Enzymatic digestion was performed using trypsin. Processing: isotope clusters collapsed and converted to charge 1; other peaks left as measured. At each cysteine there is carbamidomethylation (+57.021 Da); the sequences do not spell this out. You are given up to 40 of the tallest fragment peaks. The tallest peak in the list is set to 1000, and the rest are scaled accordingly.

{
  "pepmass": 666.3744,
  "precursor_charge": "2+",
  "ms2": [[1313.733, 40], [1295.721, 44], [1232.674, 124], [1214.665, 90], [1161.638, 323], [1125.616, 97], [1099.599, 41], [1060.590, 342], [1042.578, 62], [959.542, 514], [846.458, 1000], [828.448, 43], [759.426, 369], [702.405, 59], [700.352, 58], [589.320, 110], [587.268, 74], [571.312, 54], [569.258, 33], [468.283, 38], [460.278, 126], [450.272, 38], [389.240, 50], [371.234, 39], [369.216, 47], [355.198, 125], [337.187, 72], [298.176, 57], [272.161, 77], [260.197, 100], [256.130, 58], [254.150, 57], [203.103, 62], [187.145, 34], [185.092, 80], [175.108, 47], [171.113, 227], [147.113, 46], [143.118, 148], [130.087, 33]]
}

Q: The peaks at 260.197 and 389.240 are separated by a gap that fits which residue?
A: The peaks are 129.043 apart, matching glutamate (E) with residue mass 129.043.

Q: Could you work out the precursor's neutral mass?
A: 1330.734 Da = 2 × (m/z − 1.00728).

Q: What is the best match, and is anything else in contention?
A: VATTLSGLEAELK - confident

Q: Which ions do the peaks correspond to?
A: 130.087: y1-NH3 | 143.118: a2 | 147.113: y1 | 171.113: b2 | 175.108: internal TT-CO | 185.092: internal TT-H2O | 203.103: internal TT | 254.150: b3-H2O | 260.197: y2 | 272.161: b3 | 355.198: b4-H2O | 389.240: y3 | 460.278: y4 | 468.283: b5-H2O | 571.312: y5-H2O | 589.320: y5 | 702.405: y6 | 759.426: y7 | 828.448: y8-H2O | 846.458: y8 | 959.542: y9 | 1042.578: y10-H2O | 1060.590: y10 | 1161.638: y11 | 1214.665: y12-H2O | 1232.674: y12

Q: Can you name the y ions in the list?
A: y1, y2, y3, y4, y5, y6, y7, y8, y9, y10, y11 and y12.

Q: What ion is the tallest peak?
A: m/z 846.458 represents y8, namely the last 8 residues (SGLEAELK), charge 1+.

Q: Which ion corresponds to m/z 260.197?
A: m/z 260.197 corresponds to y2, i.e. the last 2 residues (LK), charge 1+.